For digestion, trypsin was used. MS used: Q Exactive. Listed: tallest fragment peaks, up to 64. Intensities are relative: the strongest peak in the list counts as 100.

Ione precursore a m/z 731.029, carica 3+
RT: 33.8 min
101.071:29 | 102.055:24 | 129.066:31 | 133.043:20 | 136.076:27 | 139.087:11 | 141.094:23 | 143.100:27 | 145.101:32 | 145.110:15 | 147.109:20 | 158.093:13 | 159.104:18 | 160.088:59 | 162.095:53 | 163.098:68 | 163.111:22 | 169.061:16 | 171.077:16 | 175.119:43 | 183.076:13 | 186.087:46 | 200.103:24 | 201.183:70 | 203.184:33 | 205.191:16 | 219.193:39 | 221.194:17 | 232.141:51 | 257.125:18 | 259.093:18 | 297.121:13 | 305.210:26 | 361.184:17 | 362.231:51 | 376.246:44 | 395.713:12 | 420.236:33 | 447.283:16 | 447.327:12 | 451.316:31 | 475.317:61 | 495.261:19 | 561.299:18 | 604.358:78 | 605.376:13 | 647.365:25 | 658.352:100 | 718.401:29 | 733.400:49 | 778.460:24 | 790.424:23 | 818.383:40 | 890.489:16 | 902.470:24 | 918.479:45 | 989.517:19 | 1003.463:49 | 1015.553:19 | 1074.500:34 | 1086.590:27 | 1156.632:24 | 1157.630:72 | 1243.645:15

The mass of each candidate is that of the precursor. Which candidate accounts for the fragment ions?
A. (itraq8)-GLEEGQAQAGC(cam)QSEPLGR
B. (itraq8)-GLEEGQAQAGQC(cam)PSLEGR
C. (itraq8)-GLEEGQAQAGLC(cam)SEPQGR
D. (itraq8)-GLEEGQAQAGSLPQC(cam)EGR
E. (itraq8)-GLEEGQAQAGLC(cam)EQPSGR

(itraq8)-GLEEGQAQAGQC(cam)PSLEGR, listed as B. The counts of b and y ions that match are 12 for A, 15 for B, 11 for C, 12 for D and 12 for E.

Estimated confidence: 0.99
Ion assignments: 658.352 = y6; 604.358 = b3; 475.317 = b2; 232.141 = y2; 362.231 = b1; 733.400 = b4; 1003.463 = y9; 918.479 = b6; 175.119 = y1; 818.383 = y7; 1074.500 = y10; 101.071 = imm(Q); 102.055 = imm(E); 790.424 = b5; 133.043 = imm(C(cam)); 989.517 = b7; 561.299 = y5; 257.125 = int(GQA); 361.184 = y3; 890.489 = a6; 158.093 = y1-NH3; 447.327 = a2